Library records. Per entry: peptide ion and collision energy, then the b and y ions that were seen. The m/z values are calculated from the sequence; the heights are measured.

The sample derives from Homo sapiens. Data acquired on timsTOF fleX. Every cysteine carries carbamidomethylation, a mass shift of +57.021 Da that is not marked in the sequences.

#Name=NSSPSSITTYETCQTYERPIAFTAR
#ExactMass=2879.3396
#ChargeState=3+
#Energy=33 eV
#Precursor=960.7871
# M/Z,Int.,assignment
673.315,79,b7
857.422,79,y14++
1053.999,100,y17++
1104.523,85,y18++
1296.624,84,y22++

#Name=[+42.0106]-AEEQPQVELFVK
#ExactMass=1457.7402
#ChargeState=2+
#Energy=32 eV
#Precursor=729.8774
# M/Z,Int.,assignment
243.098,62,b2
246.181,83,y2
372.140,94,b3
393.250,58,y3
500.199,48,b4
506.334,50,y4
635.376,74,y5
725.310,38,b6
734.445,53,y6
824.378,9,b7
862.503,50,y7
959.556,100,y8
1087.615,38,y9
1213.573,43,b10
1216.657,23,y10
1312.642,62,b11

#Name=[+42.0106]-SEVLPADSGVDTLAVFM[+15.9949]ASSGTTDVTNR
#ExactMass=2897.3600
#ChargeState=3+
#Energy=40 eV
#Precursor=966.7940
# M/Z,Int.,assignment
390.210,27,y3
471.245,67,b4
786.870,61,y15++
841.394,100,b8
1029.494,84,y20++
1037.486,9,y10
1501.695,9,y14

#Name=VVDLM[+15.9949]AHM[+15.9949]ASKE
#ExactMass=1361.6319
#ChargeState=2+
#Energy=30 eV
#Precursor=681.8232
# M/Z,Int.,assignment
314.171,100,b3
581.260,27,y5
645.328,45,b6
718.319,54,y6
789.356,23,y7
929.422,55,b8
936.391,41,y8
1000.459,67,b9
1049.475,33,y9
1087.491,37,b10
1164.502,36,y10
1215.586,9,b11
1263.571,45,y11

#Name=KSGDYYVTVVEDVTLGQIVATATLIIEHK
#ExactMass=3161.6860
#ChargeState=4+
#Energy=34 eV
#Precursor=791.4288
# M/Z,Int.,assignment
548.822,44,y10++
598.356,44,y11++
621.306,41,b11++
639.382,34,y5
678.820,100,b12++
714.309,26,b6
718.927,38,y13++
747.438,36,y14++
752.466,23,y6
813.378,19,b7
853.514,23,y7
854.504,21,y16++
904.038,46,y17++
914.425,23,b8
961.552,33,y18++
1013.494,45,b9
1026.073,50,y19++
1075.607,48,y20++
1096.636,25,y10
1112.562,17,b10
1155.597,12,b22++
1356.632,22,b12

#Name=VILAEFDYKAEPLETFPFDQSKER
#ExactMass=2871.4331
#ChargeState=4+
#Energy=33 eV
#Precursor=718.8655
# M/Z,Int.,assignment
503.751,95,y8++
519.289,35,y4
627.809,100,y10++
692.331,83,y11++
861.920,62,y14++
961.486,8,y16++
1006.495,50,y8

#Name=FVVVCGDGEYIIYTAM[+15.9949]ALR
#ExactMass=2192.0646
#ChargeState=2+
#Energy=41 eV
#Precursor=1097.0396
# M/Z,Int.,assignment
346.213,14,b3
445.281,73,b4
577.313,65,y5
678.360,100,y6
834.381,53,b8
841.424,35,y7
954.508,45,y8
963.424,28,b9
1067.592,62,y9
1126.487,62,b10
1239.571,62,b11
1352.656,47,b12

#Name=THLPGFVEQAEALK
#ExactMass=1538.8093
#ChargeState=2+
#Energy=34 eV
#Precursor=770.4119
# M/Z,Int.,assignment
239.114,28,b2
352.198,100,b3
506.272,19,b5
531.314,29,y5
653.341,13,b6
659.372,35,y6
752.409,17,b7
881.452,17,b8
887.483,11,y8
1034.552,21,y9
1080.547,11,b10
1091.573,20,y10
1188.626,61,y11
1280.627,5,b12
1301.710,35,y12

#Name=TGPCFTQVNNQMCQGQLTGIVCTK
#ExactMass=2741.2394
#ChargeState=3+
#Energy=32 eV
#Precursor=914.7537
# M/Z,Int.,assignment
408.191,65,y3
416.160,100,b4
563.228,43,b5
620.344,63,y5
664.276,40,b6
677.365,82,y6

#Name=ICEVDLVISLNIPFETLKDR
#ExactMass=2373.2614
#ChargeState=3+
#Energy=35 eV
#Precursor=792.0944
# M/Z,Int.,assignment
274.122,48,b2
403.165,26,b3
418.241,36,y3
502.233,26,b4
503.272,97,y8++
531.325,36,y4
617.260,51,b5
632.373,29,y5
673.377,26,y11++
716.893,100,y12++
730.344,21,b6
761.415,43,y6
773.435,59,y13++
822.970,52,y14++
829.412,17,b7
879.512,53,y15++
908.484,43,y7
937.025,71,y16++
942.496,31,b8
986.559,7,y17++
1005.536,41,y8
1029.529,41,b9
1043.069,58,b18++
1051.081,62,y18++
1118.620,49,y9
1131.096,60,y19++
1232.663,29,y10
1345.747,26,y11
1369.740,28,b12
1432.779,14,y12